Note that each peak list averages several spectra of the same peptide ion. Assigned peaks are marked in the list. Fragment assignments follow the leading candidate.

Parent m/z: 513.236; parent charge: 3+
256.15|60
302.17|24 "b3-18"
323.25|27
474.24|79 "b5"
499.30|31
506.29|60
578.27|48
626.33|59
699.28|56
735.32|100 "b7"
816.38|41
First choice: AM[Oxidation]TPGC[Carbamidomethyl]TVQAC[Carbamidomethyl]GLR [60%]

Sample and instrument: This sample is of Escherichia coli origin. Acquired with HCD fragmentation. Expect fragment mass errors of up to 0.5 m/z.